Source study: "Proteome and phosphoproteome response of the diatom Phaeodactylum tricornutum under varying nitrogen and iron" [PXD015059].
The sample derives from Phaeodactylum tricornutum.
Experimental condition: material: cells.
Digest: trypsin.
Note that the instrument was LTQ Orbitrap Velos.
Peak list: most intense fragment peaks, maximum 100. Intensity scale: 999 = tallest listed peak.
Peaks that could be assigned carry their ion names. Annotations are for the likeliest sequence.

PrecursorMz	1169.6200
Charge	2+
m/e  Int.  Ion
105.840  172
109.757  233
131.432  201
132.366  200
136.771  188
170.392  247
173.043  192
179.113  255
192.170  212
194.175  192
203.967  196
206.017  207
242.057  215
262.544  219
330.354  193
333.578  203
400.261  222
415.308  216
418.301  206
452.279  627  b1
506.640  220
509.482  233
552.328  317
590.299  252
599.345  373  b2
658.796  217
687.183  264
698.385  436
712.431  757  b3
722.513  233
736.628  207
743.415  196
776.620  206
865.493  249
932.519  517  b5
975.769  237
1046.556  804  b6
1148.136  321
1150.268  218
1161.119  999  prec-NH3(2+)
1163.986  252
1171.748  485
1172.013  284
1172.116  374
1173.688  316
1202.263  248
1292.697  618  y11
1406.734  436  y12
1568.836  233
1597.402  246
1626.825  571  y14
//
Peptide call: [iTRAQ8plex]-FFLGYNPTQESVVLTYR
Confidence in the match: 90%
PTMs: an iTRAQ 8-plex tag on the N-terminus
Mass error: -2.5 ppm
Protein: RRM domain-containing protein (PTTT1_LOCUS28070, A0A8J9X3F8)
Taxon: Phaeodactylum tricornutum